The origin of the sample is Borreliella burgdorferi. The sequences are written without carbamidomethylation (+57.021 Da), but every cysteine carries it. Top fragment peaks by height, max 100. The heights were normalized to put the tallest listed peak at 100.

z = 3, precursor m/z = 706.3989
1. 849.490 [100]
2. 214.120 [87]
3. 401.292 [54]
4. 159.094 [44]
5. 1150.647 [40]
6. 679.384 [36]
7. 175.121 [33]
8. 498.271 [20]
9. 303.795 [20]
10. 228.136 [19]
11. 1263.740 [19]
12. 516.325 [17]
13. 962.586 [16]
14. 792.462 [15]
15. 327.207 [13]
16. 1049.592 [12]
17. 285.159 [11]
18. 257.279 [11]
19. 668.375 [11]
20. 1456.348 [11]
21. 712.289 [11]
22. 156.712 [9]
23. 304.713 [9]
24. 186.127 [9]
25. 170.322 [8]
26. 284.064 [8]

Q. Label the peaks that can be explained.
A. 849.49: y7, 401.29: y3, 159.09: immonium W, 1150.65: y10, 679.38: y5, 175.12: y1, 498.27: b5, 228.14: internal GLG, 1263.74: y11, 516.33: y4, 962.59: y8, 792.46: y6, 1049.59: y9, 668.38: b7

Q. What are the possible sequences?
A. [Acetyl]-GIIN[Deamidated]GLGWITSIGLYDILR, 0.99

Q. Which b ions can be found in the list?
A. b5 and b7.

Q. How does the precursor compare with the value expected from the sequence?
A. Against the calculated m/z of 706.3929, the error is +8.5 ppm.

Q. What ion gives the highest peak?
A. The ion y7 accounts for m/z 849.490: the last 7 residues (GLYDILR), charge 1+.

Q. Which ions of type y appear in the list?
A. y1, y3, y4, y5, y6, y7, y8, y9, y10 and y11.